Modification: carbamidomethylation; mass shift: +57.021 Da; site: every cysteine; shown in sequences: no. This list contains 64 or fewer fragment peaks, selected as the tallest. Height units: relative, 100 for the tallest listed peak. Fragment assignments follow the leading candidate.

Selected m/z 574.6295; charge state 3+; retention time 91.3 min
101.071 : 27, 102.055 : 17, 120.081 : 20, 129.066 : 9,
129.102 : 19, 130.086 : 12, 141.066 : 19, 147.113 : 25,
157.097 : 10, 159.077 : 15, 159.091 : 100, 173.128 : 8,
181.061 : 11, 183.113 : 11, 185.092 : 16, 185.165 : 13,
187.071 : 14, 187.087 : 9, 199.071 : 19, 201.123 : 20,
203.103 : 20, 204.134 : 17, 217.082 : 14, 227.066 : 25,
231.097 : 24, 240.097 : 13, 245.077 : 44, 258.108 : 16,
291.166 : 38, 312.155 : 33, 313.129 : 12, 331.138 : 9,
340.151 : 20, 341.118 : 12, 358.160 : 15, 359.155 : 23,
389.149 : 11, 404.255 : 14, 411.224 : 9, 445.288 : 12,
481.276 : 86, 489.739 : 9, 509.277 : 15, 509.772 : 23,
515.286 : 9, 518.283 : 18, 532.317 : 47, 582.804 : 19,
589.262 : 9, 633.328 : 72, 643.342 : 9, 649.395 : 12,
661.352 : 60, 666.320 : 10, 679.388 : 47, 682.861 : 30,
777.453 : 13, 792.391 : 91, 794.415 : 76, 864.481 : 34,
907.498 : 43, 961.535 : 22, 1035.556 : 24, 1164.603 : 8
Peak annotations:
794.415: y7
633.328: y11^2
679.388: y6
532.317: y5
245.077: b2
907.498: y8
682.861: y12^2
101.071: imm. Q
147.113: y1
227.066: b2-18
231.097: int(TE)
1035.556: y9
509.772: y9-17^2
359.155: int(TEQ)
203.103: int(TE-28)
340.151: b3-18
120.081: imm. F
201.123: int(VT)
582.804: y10^2
129.102: y1-18
141.066: int(SA-18)
518.283: y9^2
102.055: a1
258.108: int(EQ)
159.077: int(SA)
509.277: y9-18^2
358.160: b3
217.082: a2
240.097: int(EQ-18)
445.288: y4
130.086: y1-17
183.113: int(VT-18)
173.128: int(VT-28)
1164.603: y10
Putative IDs: {"EDIVTEQIDFSAARK": "very strong, 99%"}
Mods: none | Formula: C74H120N20O27 | Monoisotopic mass: 1720.8632 Da | Precursor error: +2.0 ppm | Intensity explained: 54% | Cleavages seen: 11 of 14 | From protein: PALM2-AKAP2 fusion protein (PALM2AKAP2, Q9Y2D5) | Observed mass: 1720.867 Da

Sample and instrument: Material from Homo sapiens was analysed. Sample conditions: method: Q Exactive, LC-MS/MS. The enzyme used for digestion was trypsin. Fragmentation = HCD.